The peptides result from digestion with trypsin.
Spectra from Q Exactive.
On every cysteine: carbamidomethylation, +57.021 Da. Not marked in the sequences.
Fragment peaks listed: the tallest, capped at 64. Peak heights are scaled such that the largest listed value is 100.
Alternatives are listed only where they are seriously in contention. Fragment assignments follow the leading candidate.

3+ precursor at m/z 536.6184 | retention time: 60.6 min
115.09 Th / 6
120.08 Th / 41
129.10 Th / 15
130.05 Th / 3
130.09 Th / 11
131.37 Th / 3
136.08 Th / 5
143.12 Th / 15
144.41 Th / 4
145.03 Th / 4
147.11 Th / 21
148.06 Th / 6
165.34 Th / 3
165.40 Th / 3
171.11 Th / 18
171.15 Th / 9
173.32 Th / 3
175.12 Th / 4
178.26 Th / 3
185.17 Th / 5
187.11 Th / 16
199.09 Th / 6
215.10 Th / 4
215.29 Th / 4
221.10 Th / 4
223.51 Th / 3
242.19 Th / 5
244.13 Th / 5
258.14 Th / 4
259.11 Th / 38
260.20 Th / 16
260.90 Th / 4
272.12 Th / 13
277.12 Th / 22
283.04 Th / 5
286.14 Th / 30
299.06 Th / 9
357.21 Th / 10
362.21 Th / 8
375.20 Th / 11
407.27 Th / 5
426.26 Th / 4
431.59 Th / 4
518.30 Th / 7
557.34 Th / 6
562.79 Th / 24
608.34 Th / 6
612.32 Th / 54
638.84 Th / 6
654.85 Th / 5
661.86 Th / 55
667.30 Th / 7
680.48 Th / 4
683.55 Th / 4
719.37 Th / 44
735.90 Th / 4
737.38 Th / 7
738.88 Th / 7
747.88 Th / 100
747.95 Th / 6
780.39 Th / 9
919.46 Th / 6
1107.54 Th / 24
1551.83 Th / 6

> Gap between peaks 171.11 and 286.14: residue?
Subtraction gives 115.03, which matches the residue mass of aspartate (D) (115.03).

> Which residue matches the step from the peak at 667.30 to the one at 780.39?
With a residue mass of 113.08, leucine or isoleucine (L/I) matches the gap of 113.09.

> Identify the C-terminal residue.
That is glutamate (E).

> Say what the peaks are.
- 148.06: y1+
- 375.20: y3+
- 667.30: y5+
- 780.39: y6+
- 562.79: y9++
- 612.32: y10++
- 661.86: y11++
- 719.37: y12++
- 747.88: y13++
- 171.11: b2+
- 286.14: b3+
- 130.05: y1-H2O+
- 919.46: y7-NH3+
- 1107.54: y9-NH3+
- 738.88: y13-H2O++
- 143.12: a2+
- 258.14: a3+
- 187.11: VS internal
- 215.10: DV internal
- 272.12: GDV internal
- 136.08: imm(Y)

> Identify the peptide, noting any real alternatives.
LGDVVSTRLYERAE - almost certain

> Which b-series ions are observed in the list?
b2 and b3.

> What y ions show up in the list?
y1, y3, y5, y6, y9, y10, y11, y12 and y13.